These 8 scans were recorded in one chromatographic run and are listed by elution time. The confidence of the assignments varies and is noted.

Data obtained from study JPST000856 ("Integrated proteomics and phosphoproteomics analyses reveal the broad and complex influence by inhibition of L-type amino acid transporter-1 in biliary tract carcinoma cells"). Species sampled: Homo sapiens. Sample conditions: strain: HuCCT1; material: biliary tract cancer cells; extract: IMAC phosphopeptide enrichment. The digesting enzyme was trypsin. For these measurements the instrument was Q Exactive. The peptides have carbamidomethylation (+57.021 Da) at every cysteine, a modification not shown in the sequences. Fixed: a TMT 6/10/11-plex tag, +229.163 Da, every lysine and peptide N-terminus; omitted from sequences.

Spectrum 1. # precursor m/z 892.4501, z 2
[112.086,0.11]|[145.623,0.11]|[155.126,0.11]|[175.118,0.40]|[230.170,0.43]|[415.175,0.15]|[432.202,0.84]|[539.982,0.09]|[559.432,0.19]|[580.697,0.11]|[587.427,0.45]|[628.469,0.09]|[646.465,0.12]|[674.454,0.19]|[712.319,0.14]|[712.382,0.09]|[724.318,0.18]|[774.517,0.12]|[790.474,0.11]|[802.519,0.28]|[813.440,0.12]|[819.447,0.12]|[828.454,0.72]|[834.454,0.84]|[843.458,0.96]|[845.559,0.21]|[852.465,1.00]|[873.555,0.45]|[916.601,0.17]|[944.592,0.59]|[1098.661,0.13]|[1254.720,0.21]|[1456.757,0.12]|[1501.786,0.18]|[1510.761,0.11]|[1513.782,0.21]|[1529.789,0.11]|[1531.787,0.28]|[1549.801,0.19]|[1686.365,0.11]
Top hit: KSQAAPGSS(+79.97)PCR
Probability: 95%
Peak identities: y1 at 175.12 | y3 at 432.20 | b1 at 587.43 | b2 at 674.45 | b3 at 802.52 | b4 at 873.56 | b5 at 944.59 | b7 at 1098.66 | y3-NH3 at 415.18 | b9-H3PO4 at 1254.72 | a1 at 559.43 | a2 at 646.47 | a3 at 774.52 | a4 at 845.56 | a5 at 916.60 | p-H3PO4++ at 843.46 | Imm-R-NH3 at 112.09 | cleaved tag at 230.17

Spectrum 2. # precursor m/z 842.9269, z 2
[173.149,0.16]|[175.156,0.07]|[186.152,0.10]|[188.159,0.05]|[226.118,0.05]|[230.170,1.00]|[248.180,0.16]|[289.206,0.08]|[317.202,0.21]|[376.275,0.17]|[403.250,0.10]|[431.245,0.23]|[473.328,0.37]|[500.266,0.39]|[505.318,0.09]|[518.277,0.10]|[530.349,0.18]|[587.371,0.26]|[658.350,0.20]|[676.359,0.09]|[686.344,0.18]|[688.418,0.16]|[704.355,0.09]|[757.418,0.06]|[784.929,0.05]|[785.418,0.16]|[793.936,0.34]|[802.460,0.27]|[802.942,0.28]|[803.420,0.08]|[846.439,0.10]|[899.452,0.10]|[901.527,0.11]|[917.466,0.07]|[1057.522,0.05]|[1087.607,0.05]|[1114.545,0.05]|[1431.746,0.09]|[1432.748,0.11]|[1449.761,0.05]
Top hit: SNS(+79.97)WVNTGGPK
Probability: 99%
Peak identities: y1 at 376.28 | y2 at 473.33 | y3 at 530.35 | y4 at 587.37 | y5 at 688.42 | y6 at 802.46 | y7 at 901.53 | y8 at 1087.61 | b1 at 317.20 | b2 at 431.25 | b3-H3PO4 at 500.27 | b4-H3PO4 at 686.34 | b5-H3PO4 at 785.42 | b6-H3PO4 at 899.45 | b8-H3PO4 at 1057.52 | b9-H3PO4 at 1114.55 | a1 at 289.21 | a2 at 403.25 | p-H3PO4++ at 793.94 | cleaved tag at 230.17

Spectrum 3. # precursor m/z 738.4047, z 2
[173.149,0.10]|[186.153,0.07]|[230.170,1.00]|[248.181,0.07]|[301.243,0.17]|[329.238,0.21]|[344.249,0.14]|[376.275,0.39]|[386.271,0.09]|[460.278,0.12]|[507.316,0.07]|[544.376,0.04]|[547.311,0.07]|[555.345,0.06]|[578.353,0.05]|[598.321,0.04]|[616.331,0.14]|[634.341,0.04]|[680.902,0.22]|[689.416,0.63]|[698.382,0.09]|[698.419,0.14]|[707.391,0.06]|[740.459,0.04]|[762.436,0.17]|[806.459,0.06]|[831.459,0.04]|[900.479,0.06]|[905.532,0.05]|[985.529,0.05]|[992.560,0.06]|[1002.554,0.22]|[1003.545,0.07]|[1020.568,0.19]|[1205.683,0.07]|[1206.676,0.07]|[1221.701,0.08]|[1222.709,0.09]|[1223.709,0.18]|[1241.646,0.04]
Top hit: RSVVS(+79.97)FDK
Probability: 99%
Peak identities: y1 at 376.28 | b1 at 386.27 | y4-H3PO4 at 707.39 | y5-H3PO4 at 806.46 | y6-H3PO4 at 905.53 | y7-H3PO4 at 992.56 | b3-NH3 at 555.35 | b5-H3PO4 at 740.46 | b7-H3PO4 at 1002.55 | a3 at 544.38 | p-H3PO4++ at 689.42 | cleaved tag at 230.17

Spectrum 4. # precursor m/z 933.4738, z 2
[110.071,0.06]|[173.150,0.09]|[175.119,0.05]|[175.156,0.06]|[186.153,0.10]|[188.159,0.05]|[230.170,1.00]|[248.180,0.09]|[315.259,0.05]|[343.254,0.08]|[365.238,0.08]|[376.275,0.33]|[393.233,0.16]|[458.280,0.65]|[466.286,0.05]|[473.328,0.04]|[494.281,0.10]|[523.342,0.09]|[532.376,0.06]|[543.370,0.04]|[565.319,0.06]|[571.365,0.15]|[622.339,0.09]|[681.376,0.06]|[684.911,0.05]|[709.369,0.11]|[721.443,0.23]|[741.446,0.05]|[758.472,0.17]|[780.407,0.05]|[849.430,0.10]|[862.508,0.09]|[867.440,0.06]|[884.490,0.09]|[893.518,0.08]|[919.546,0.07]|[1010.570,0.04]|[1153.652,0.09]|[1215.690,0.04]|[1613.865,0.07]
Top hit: YTAGSAS(+79.97)PTPTFK
Probability: 70%
Also possible: YTAGSASPT(+79.97)PTFK (30%)
Same sequence; the site is what is uncertain.
Peak identities (best match): y1 at 376.28 | y2 at 523.34 | y4 at 721.44 | y6 at 919.55 | b1 at 393.23 | b2 at 494.28 | b3 at 565.32 | b4 at 622.34 | b5 at 709.37 | b6 at 780.41 | b7-H3PO4 at 849.43 | a1 at 365.24 | a2 at 466.29 | a5 at 681.38 | p-H3PO4++ at 884.49 | cleaved tag at 230.17

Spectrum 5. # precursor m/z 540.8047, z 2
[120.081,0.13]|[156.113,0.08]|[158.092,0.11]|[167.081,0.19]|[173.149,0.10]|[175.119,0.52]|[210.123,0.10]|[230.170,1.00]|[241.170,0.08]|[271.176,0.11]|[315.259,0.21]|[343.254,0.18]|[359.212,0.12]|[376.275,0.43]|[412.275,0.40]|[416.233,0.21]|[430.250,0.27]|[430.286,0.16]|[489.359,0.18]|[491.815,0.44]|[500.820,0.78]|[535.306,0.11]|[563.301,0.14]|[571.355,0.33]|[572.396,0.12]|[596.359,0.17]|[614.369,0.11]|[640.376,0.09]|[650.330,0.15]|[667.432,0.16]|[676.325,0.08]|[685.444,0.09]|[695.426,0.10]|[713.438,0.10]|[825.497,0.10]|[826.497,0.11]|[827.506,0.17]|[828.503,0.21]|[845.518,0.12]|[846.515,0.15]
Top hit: IS(+79.97)PSVLR
Probability: 98%
Peak identities: y1 at 175.12 | y5 at 571.36 | b1 at 343.25 | y1-NH3 at 158.09 | y2-NH3 at 271.18 | y6-H3PO4 at 640.38 | b2-H3PO4 at 412.28 | b4-H3PO4 at 596.36 | b4-H2O at 676.33 | b5-H3PO4 at 695.43 | a1 at 315.26 | p-H3PO4++ at 491.82 | cleaved tag at 230.17

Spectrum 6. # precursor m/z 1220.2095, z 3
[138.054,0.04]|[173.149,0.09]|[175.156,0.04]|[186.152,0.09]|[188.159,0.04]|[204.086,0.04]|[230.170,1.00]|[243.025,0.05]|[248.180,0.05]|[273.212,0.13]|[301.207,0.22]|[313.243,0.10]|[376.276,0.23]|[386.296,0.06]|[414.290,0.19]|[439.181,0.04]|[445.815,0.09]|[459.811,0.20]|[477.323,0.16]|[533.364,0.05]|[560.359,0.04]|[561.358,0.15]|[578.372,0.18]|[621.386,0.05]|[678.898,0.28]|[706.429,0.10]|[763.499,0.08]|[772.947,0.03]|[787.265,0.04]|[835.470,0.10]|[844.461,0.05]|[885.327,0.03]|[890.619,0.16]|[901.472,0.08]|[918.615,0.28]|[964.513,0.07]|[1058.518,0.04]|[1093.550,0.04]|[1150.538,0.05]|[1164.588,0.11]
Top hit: ALFKPPEDSQDDES(+79.97)DS(+79.97)DAEEEQTTK
Probability: 85%
Also possible: ALFKPPEDS(+79.97)QDDES(+79.97)DSDAEEEQTTK (5%); ALFKPPEDS(+79.97)QDDESDS(+79.97)DAEEEQTTK (5%)
Same sequence; the site is what is uncertain.
Peak identities (best match): y1 at 376.28 | y2 at 477.32 | y3 at 578.37 | y4 at 706.43 | y5 at 835.47 | y6 at 964.51 | y7 at 1093.55 | y8 at 1164.59 | b1 at 301.21 | b2 at 414.29 | b3 at 561.36 | b4 at 918.62 | b4++ at 459.81 | b7++ at 621.39 | b8++ at 678.90 | b12++ at 901.47 | y3-H2O at 560.36 | a1 at 273.21 | a2 at 386.30 | a3 at 533.36 | a4 at 890.62 | internal PPED at 439.18 | cleaved tag at 230.17

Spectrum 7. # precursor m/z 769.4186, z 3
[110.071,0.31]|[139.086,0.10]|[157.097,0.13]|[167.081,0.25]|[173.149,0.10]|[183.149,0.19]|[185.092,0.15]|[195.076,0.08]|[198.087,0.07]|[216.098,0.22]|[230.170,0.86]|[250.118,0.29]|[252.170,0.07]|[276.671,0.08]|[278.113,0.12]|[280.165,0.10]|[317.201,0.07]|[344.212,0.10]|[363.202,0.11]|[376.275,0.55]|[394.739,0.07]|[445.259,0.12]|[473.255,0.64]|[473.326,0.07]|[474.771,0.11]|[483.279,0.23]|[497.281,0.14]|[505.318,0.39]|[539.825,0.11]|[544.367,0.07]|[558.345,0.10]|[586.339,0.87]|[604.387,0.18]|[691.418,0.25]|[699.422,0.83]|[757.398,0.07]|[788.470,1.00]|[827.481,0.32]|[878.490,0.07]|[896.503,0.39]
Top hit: NEIIQS(+79.97)PISQVPSVEK
Probability: 99%
Peak identities: y1 at 376.28 | y2 at 505.32 | y3 at 604.39 | y4 at 691.42 | y5 at 788.47 | y5++ at 394.74 | b1 at 344.21 | b2 at 473.26 | b3 at 586.34 | b4 at 699.42 | b5 at 827.48 | b6-H3PO4 at 896.50 | a2 at 445.26 | a3 at 558.35 | internal PS-CO at 157.10 | internal PS-H2O at 167.08 | internal PS at 185.09 | internal SQ-H2O at 198.09 | internal SQ at 216.10 | cleaved tag at 230.17

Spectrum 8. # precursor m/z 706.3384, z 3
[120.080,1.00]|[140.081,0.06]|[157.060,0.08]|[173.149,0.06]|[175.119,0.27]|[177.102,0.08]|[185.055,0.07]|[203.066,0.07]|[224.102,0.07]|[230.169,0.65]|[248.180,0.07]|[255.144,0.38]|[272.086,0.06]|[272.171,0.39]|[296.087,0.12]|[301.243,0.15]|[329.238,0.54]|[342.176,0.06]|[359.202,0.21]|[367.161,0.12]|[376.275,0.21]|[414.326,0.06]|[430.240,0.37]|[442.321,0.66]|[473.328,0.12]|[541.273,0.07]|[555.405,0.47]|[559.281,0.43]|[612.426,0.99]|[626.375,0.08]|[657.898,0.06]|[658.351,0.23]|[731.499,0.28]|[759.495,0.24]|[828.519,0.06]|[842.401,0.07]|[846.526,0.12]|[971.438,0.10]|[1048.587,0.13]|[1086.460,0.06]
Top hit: VLLGFSSDES(+79.97)DVEASPR
Probability: 99%
Peak identities: y1 at 175.12 | y2 at 272.17 | y3 at 359.20 | y4 at 430.24 | y5 at 559.28 | y6 at 658.35 | b1 at 329.24 | b2 at 442.32 | b3 at 555.41 | b4 at 612.43 | b5 at 759.50 | b6 at 846.53 | b8 at 1048.59 | y2-NH3 at 255.14 | y3-NH3 at 342.18 | y5-H2O at 541.27 | y8-H3PO4 at 842.40 | y9-H3PO4 at 971.44 | y10-H3PO4 at 1086.46 | b6-H2O at 828.52 | a1 at 301.24 | a2 at 414.33 | a5 at 731.50 | internal SD-H2O at 185.06 | internal SD at 203.07 | Imm-F at 120.08 | cleaved tag at 230.17